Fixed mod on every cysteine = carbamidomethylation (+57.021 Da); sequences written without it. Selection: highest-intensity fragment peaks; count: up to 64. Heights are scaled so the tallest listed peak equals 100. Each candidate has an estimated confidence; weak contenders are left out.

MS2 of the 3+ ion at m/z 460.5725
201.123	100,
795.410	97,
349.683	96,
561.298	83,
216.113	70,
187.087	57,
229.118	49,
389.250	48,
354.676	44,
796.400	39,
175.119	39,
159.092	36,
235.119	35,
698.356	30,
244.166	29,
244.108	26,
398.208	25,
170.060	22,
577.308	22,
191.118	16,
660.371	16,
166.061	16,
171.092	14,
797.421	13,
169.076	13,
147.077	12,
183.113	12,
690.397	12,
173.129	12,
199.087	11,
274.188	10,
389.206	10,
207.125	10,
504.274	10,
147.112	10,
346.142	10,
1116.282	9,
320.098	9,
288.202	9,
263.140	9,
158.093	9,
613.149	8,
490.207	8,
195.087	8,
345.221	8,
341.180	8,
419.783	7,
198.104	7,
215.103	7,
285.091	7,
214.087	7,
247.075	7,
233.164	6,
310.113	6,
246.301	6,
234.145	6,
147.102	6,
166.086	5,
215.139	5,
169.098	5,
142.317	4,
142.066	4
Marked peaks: 175.119 (y_1 +R), 288.202 (y_2 +I), 389.250 (y_3 +T), 504.274 (y_4 +D), 561.298 (y_5 +G), 698.356 (y_6 +H), 349.683 (y_6 2+), 795.410 (y_7 +P), 398.208 (y_7 2+), 244.108 (b_2 +GW), 158.093 (y_1-NH3), 389.206 (y_7-H2O 2+), 216.113 (a_2), 195.087 (internal HG), 201.123 (internal DL-CO), 207.125 (internal PH-CO), 215.139 (internal TI), 229.118 (internal DL), 235.119 (internal PH), 310.113 (internal HGD), 159.092 (W immonium)
Matches:
1. GWDLLPHGDTIR, probability 99%
Modifications: none
Formula: C62H94N18O18
Monoisotopic mass: 1378.6993 Da
Precursor mass error: -2.7 ppm
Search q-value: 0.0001
Observed mass: 1378.696 Da
Order not shown by the fragments: G1-W2, D3-L5

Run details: This one is from Madurella mycetomatis. The sample: strain: MM55; material: mycelia; treatment: iron limitation; time: 7 days; medium: iron-deplete yeast nitrogen base with glucose and glutamine, pH 6.5; extract: SDS lysate, FASP tryptic digest. Proteolytic enzyme: trypsin. How were the spectra acquired? On Q Exactive, using HCD.